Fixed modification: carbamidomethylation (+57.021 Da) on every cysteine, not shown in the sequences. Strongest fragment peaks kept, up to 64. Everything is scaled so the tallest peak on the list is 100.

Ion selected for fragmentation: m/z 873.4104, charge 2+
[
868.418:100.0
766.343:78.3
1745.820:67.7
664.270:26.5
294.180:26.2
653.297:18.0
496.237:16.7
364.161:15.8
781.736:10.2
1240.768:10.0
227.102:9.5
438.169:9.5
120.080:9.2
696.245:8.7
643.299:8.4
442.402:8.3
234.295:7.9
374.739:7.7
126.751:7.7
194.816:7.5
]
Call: LTPEHQGDPQFSDFK
Match confidence: 90%
Mods: none
Elemental formula: C78H112N20O26
Monoisotopic mass: 1744.8057 Da
Precursor error: +0.3 ppm
Bond coverage: 6 of 14
Taxon: Flavobacterium johnsoniae
Stretches of unproven order: L1-T2, P3-E4, H5-D8, P9-Q10, S12-D13, F14-K15
Marked peaks:
[
868.418:100.0 y(7)
766.343:78.3 y(13)^2
1745.820:67.7 ?
664.270:26.5 int PEHQGD
294.180:26.2 y(2)
653.297:18.0 y(11)^2
496.237:16.7 y(4)
364.161:15.8 int PEH
781.736:10.2 ?
1240.768:10.0 ?
227.102:9.5 int PE
438.169:9.5 int HQGD
120.080:9.2 Imm-F
696.245:8.7 ?
643.299:8.4 y(5)
442.402:8.3 ?
234.295:7.9 ?
374.739:7.7 ?
126.751:7.7 ?
194.816:7.5 ?
]

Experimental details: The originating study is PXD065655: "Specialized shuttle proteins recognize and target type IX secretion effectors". In terms of species, the sample is from Flavobacterium johnsoniae. Recorded for this sample: strain: CJ1827 (streptomycin-resistant derivative of ATCC 17061); material: cell lysate; medium: Casitone Yeast Extract (CYE); extract: anti-GFP co-immunoprecipitation after DSSO cross-linking. Protease used: trypsin. Spectrometer: Q Exactive Plus. Charge deconvolution was applied to those fragments whose charge was readable.